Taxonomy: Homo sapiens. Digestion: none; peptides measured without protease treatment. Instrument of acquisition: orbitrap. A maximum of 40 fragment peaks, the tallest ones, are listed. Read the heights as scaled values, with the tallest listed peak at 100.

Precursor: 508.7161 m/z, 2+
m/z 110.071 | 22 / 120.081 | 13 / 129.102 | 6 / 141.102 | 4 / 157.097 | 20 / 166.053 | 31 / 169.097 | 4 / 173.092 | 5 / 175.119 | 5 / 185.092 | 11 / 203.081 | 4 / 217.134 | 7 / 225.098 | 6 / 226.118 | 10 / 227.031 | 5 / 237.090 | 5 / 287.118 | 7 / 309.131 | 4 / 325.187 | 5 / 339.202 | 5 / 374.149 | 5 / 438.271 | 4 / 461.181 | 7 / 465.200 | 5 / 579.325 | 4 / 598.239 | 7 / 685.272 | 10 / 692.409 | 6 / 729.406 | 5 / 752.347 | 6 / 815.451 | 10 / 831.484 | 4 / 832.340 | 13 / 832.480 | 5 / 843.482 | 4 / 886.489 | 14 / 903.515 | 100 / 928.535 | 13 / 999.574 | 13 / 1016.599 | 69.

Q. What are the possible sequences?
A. SPFSHSSHM
Assignment confidence: 99%

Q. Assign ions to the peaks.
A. 110.071 immonium H, 120.081 immonium F, 157.097 a(2)+, 185.092 b(2)+, 287.118 y(2)+, 374.149 y(3)+, 461.181 y(4)+, 465.200 y(8)++, 598.239 y(5)+, 685.272 y(6)+, 832.340 y(7)+

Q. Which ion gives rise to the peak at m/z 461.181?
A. The ion at m/z 461.181 is y(4)+, corresponding to the last 4 residues (SSHM), charge 1+.

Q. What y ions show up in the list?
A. y2, y3, y4, y5, y6, y7 and y8.

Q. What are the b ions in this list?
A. b2.